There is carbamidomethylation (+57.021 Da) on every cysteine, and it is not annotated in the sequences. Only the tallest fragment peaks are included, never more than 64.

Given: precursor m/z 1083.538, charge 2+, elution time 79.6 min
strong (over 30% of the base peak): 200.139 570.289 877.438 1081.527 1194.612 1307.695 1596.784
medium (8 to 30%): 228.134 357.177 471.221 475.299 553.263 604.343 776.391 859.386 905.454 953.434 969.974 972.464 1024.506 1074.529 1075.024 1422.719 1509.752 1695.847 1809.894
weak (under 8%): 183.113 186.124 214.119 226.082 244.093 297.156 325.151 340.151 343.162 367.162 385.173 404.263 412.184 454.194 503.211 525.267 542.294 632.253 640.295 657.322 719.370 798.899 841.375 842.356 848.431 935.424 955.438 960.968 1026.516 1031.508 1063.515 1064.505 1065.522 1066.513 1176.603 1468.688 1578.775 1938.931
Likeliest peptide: NIENVSSDILGFTGDEATRK
Est. probability: 99%
Other contenders: none close
Molecular formula: C91H148N26O35
Calculated monoisotopic mass: 2165.0600 Da
Bonds covered: 17 of 19
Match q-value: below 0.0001
Taxon: Pisum sativum
Measured neutral mass: 2165.061 Da
Order not shown by the fragments: T18-K20
Labelled peaks: 186.124 [internal NV-CO] | 200.139 [a2] | 214.119 [internal NV] | 226.082 [internal EN-H2O] | 228.134 [b2] | 244.093 [internal EN] | 325.151 [internal ENV-H2O] | 340.151 [b3-NH3] | 343.162 [internal ENV] | 357.177 [b3] | 404.263 [y3] | 454.194 [b4-NH3] | 471.221 [b4] | 475.299 [y4] | 542.294 [a5] | 553.263 [b5-NH3] | 570.289 [b5] | 604.343 [y5] | 640.295 [b6-NH3] | 657.322 [b6] | 719.370 [y6] | 776.391 [y7] | 798.899 [y15++] | 841.375 [b8-H2O] | 842.356 [b8-NH3] | 848.431 [y16++] | 859.386 [b8] | 877.438 [y8] | 905.454 [y17++] | 955.438 [b9-NH3] | 960.968 [y18-H2O++] | 969.974 [y18++] | 972.464 [b9] | 1024.506 [y9] | 1026.516 [y19++] | 1063.515 [y10-H2O] | 1064.505 [y10-NH3] | 1074.529 [precursor-H2O++] | 1075.024 [precursor-NH3++] | 1081.527 [y10] | 1176.603 [y11-H2O] | 1194.612 [y11] | 1307.695 [y12] | 1422.719 [y13] | 1509.752 [y14] | 1578.775 [y15-H2O] | 1596.784 [y15] | 1695.847 [y16] | 1809.894 [y17] | 1938.931 [y18]

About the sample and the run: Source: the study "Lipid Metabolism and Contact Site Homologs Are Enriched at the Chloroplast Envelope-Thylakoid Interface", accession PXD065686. Organism: Lathyrus oleraceus. Experimental condition: material: chloroplast membrane fraction; extract: sucrose gradient membrane fraction, in-gel tryptic digest. Digestion of the proteins employed trypsin. These spectra were measured on Orbitrap Eclipse.